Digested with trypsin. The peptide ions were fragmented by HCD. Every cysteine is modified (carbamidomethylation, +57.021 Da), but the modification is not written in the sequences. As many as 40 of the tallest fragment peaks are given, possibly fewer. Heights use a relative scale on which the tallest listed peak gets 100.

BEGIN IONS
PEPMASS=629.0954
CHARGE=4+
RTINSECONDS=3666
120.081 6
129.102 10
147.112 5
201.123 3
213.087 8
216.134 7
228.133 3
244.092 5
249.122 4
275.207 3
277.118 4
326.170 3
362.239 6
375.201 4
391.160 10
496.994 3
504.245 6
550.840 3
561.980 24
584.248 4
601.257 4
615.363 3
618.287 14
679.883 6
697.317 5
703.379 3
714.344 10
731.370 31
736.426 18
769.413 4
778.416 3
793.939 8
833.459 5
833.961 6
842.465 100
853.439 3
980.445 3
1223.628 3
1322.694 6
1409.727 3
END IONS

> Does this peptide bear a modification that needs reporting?
The answer is no.

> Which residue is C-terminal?
Residue: lysine (K).

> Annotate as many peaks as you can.
y1 at 147.11; y2 at 275.21; y3 at 362.24; y10²⁺ at 550.84; y11²⁺ at 615.36; y12²⁺ at 679.88; y13²⁺ at 736.43; y14²⁺ at 793.94; y15²⁺ at 842.47; y15³⁺ at 561.98; b2 at 244.09; b3 at 391.16; b4 at 504.25; b5 at 618.29; b6 at 731.37; y1-H2O at 129.10; y15-H2O²⁺ at 833.46; b5-NH3 at 601.26; b6-NH3 at 714.34; a6 at 703.38; internal PD at 213.09; internal SK at 216.13; internal LN at 228.13; internal EF-CO at 249.12; internal EF at 277.12; internal PDI at 326.17; internal FLN at 375.20; imm(F) at 120.08; y15-H2O²⁺+i at 833.96

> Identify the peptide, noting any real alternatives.
NEFLNLVPDIEEIRPSSVVSKK
Estimated probability: 99%
Competing matches: -

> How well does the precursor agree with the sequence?
Calculated m/z: 629.0957; error: -0.5 ppm.

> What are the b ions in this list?
b2, b3, b4, b5 and b6.